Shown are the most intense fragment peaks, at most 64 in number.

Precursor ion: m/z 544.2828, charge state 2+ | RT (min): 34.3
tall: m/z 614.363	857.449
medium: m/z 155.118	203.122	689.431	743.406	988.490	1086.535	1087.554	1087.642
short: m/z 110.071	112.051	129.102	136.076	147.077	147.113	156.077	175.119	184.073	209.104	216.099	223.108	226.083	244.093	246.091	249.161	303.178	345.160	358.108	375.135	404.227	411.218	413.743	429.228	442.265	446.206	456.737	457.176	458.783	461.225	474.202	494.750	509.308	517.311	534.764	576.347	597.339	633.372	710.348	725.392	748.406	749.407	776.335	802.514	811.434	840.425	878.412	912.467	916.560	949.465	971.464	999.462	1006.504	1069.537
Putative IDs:
  VMNEPITQR (99%)
Mods: none
Chemical formula: C45H78N14O15S
Share of listed intensity explained: 62%
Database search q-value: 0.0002
Organism: Homo sapiens
Measured neutral mass: 1086.551 Da
Peak labels: y1 = 175.119 | y2 = 303.178 | y3 = 404.227 | y4 = 517.311 | y5 = 614.363 | y6 = 743.406 | y7 = 857.449 | y7(2+) = 429.228 | y8 = 988.490 | y8(2+) = 494.750 | b3 = 345.160 | b4 = 474.202 | y5-17 = 597.339 | y6-18 = 725.392 | y7-17 = 840.425 | y8-17 = 971.464 | b4-17 = 457.176 | a2 = 203.122 | a4 = 446.206 | parent = 1087.554 | int(NE-28) = 216.099 | int(NE-18) = 226.083 | int(NE) = 244.093 | int(MN) = 246.091 | int(MNE) = 375.135
Probable second peptide in the scan: ATNILTATRK, 2+, precursor 544.83. Ions: y1 = 147.113 | y5 = 576.347 | y6 = 689.431 | y7 = 802.514 | y8 = 916.560

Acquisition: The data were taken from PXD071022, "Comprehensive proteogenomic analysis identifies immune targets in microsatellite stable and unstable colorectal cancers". The sample under study is from Homo sapiens. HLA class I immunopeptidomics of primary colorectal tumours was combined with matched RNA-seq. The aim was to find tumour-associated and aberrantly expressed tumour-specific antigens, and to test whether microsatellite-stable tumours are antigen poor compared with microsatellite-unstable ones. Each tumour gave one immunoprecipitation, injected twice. Conditions of this sample: material: primary tumor tissue (colon); clinical group: gastrointestinal stromal tumor; extract: HLA class I peptides (W6/32 immunoprecipitation). Enzyme field: none; sample not digested. Measurements were performed with Orbitrap Ascend as the instrument.